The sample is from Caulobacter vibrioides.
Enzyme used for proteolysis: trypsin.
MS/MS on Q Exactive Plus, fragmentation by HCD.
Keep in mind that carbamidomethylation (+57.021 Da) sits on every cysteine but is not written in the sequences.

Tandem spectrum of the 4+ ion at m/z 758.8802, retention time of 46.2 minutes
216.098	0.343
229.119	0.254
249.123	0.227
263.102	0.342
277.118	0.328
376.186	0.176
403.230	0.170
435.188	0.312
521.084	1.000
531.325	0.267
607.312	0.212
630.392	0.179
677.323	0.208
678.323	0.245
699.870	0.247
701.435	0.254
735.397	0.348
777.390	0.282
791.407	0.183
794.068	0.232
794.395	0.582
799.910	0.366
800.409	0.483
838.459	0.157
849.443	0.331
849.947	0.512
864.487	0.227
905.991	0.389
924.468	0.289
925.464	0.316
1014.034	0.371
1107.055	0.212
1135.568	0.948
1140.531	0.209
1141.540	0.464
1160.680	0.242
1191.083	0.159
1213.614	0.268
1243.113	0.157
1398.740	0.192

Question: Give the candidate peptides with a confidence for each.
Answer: TAFDLSQGGESELVEAGKGEYYAVKVER, probability 0.99

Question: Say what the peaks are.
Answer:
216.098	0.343 int SQ
229.119	0.254 int DL
249.123	0.227 none
263.102	0.342 int FD
277.118	0.328 none
376.186	0.176 int FDL
403.230	0.170 y3
435.188	0.312 b4
521.084	1.000 none
531.325	0.267 y4
607.312	0.212 y10(2+)
630.392	0.179 y5
677.323	0.208 none
678.323	0.245 none
699.870	0.247 y12(2+)
701.435	0.254 y6
735.397	0.348 y13(2+)
777.390	0.282 none
791.407	0.183 y14-NH3(2+)
794.068	0.232 none
794.395	0.582 none
799.910	0.366 y14(2+)
800.409	0.483 y14(2+) isotope
838.459	0.157 none
849.443	0.331 y15(2+)
849.947	0.512 y15(2+) isotope
864.487	0.227 y7
905.991	0.389 y16(2+)
924.468	0.289 none
925.464	0.316 none
1014.034	0.371 y18(2+)
1107.055	0.212 y20(2+)
1135.568	0.948 y21(2+)
1140.531	0.209 none
1141.540	0.464 none
1160.680	0.242 none
1191.083	0.159 y22-NH3(2+)
1213.614	0.268 y10
1243.113	0.157 y23(2+)
1398.740	0.192 y12